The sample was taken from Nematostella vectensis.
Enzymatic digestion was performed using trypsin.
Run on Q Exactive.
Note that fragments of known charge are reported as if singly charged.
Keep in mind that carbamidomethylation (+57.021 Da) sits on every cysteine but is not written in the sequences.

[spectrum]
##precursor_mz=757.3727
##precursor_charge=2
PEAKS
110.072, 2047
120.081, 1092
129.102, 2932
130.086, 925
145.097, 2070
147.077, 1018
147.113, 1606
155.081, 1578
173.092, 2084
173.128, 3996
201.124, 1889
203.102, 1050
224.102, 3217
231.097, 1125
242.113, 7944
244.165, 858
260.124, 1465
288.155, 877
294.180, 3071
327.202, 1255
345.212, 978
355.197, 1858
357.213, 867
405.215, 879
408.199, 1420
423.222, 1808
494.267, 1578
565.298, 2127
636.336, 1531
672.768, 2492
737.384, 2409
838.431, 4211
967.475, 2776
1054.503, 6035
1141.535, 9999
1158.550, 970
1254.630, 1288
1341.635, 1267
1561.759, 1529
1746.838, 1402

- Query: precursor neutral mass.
  Computed: 1512.731 Da. Method: (m/z − 1.00728) × 2.

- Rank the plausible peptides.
  ATSLSSETTAAAEFK, very high

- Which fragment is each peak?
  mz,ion
147.113,y1
294.180,y2
423.222,y3
565.298,y5
636.336,y6
737.384,y7
838.431,y8
967.475,y9
1054.503,y10
1141.535,y11
1254.630,y12
173.092,b2
260.124,b3
129.102,y1-H2O
130.086,y1-NH3
405.215,y3-H2O
155.081,b2-H2O
242.113,b3-H2O
355.197,b4-H2O
145.097,a2
173.128,internal SL-CO
201.124,internal SL
203.102,internal TT
231.097,internal ET
288.155,internal SLS
120.081,immonium F

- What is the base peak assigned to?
  For m/z 1141.535, the assignment is y11: the last 11 residues (SSETTAAAEFK), charge 1+.

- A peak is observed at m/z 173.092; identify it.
  The ion b2 gives the peak at m/z 173.092; it corresponds to the first 2 residues (AT), charge 1+.

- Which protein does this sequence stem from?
  phosphoenolpyruvate carboxykinase (GTP) (NEMVEDRAFT_v1g166171, A7S417), residues 457 to 471; the same sequence is also encoded elsewhere (other genes: 1).

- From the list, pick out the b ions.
  b2 and b3.